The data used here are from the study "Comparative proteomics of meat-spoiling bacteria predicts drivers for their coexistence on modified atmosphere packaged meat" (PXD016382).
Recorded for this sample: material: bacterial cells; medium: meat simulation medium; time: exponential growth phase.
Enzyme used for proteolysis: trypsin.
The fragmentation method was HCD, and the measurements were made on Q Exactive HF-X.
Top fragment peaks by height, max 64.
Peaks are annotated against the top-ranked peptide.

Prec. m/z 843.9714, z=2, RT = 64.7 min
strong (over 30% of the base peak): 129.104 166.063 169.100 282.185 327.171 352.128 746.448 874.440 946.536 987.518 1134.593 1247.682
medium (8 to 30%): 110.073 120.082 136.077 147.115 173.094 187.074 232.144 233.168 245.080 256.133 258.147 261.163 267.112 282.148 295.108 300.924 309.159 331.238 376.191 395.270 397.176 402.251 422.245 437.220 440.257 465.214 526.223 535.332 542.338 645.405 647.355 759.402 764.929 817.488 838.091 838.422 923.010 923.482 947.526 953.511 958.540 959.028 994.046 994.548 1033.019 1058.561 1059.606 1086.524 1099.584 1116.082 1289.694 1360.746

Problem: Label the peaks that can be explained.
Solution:
y2: 232.14
y4: 402.25
y7: 759.40
y8: 874.44
y9: 987.52
y10: 1134.59
y11: 1247.68
y14 2+: 764.93
b3: 256.13
b4: 327.17
b5: 440.26
b4-H2O: 309.16
b5-H2O: 422.25
b6-H2O: 535.33
int PAI: 282.19
int FID: 376.19
int PAII: 395.27
int PAIIF: 542.34
F immonium: 120.08

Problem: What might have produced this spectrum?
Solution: SAPAIIFIDEIDAVGR - very strong

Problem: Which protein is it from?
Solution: ATP-dependent zinc metalloprotease FtsH (ftsH, A0AB35G1V3, Leuconostoc gelidum), residues 278 to 293 (shared; other genes: 1).

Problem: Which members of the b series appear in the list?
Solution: b3, b4 and b5.

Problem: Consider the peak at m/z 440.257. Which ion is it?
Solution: The ion b5 accounts for m/z 440.257: the first 5 residues (SAPAI), charge 1+.